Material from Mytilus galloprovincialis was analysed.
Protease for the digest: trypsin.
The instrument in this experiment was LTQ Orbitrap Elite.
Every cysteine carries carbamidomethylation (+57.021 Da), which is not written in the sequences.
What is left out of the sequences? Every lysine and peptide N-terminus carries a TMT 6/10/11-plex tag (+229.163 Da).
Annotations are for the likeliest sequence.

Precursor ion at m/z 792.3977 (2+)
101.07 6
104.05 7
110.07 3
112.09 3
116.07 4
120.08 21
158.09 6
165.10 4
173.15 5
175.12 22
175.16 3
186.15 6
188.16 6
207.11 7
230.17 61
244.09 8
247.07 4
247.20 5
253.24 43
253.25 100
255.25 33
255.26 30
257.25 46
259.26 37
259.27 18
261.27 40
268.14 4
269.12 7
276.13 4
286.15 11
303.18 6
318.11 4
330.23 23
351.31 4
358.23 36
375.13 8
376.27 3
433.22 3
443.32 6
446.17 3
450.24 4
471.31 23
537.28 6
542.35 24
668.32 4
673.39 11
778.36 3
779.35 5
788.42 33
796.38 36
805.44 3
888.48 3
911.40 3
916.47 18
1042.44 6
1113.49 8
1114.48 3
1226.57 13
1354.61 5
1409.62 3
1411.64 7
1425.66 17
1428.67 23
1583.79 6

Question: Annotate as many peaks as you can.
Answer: 175.12 = y1 +R, 303.18 = y2 +Q, 450.24 = y3 +F, 537.28 = y4 +S, 668.32 = y5 +M, 796.38 = y6 +Q, 911.40 = y7 +D, 1042.44 = y8 +M, 1113.49 = y9 +A, 1226.57 = y10 +L, 358.23 = b1 +Q, 471.31 = b2 +L, 542.35 = b3 +A, 673.39 = b4 +M, 788.42 = b5 +D, 916.47 = b6 +Q, 158.09 = y1-NH3, 286.15 = y2-NH3, 433.22 = y3-NH3, 778.36 = y6-H2O, 779.35 = y6-NH3, 330.23 = a1, 443.32 = a2, 888.48 = a6, 1583.79 = parent, 318.11 = int(AMD), 375.13 = int(MDQ), 446.17 = int(AMDQ), 101.07 = Imm-Q, 104.05 = Imm-M, 112.09 = Imm-R-NH3, 120.08 = Imm-F, 230.17 = intact tag

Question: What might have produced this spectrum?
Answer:
1) QLAMDQMSFQR: 99%

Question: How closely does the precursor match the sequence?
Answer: The expected m/z is 792.3972, making the error +0.6 ppm.

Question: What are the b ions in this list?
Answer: b1, b2, b3, b4, b5 and b6.

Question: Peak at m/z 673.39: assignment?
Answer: The ion b4 accounts for m/z 673.39: the first 4 residues (QLAM), charge 1+.